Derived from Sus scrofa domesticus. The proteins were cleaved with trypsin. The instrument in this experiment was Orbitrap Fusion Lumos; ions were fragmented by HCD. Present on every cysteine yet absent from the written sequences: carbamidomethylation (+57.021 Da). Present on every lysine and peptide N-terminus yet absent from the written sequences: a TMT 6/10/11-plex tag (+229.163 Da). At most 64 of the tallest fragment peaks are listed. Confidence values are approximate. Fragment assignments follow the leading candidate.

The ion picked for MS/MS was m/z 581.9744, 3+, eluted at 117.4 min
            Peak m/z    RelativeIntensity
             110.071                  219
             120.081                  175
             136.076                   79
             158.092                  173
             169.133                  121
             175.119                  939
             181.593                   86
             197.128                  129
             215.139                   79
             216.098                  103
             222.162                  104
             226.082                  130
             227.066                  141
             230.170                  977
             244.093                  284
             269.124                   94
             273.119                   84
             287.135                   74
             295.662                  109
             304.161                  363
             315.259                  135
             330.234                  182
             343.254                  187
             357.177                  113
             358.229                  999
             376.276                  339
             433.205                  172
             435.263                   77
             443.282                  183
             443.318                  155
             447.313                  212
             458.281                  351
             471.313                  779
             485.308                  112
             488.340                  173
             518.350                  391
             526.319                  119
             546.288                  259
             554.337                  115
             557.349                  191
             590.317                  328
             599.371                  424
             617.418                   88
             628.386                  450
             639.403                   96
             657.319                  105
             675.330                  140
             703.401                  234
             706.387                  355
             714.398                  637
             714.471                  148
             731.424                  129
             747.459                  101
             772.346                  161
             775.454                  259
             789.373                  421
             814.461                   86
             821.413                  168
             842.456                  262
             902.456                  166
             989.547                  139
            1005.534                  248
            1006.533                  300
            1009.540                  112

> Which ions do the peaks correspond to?
y1 +R = 175.119; y2 +E = 304.161; y3 +E = 433.205; y4 +L = 546.288; y5 +E = 675.330; y6 +N = 789.373; y7 +L = 902.456; b1 +Q = 358.229; b2 +I = 471.313; b3 +Q = 599.371; b4 +D = 714.398; b5 +Q = 842.456; y1-NH3 = 158.092; y2-NH3 = 287.135; y5-H2O = 657.319; y6-NH3 = 772.346; a1 = 330.234; a2 = 443.318; a5 = 814.461; internal QD-CO = 216.098; internal QD = 244.093; internal IQD = 357.177; intact tag = 230.170

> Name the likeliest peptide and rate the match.
1) QIQDQLNELEER - confident
Looks chimeric with: NVM(+15.99)ILTNPVAAK, 3+, precursor 582.35. Ions: y1 = 376.276; b2 = 443.282; y2 = 447.313; y3 = 518.350; b3 = 590.317; y4 = 617.418; b4 = 703.401; y5 = 714.471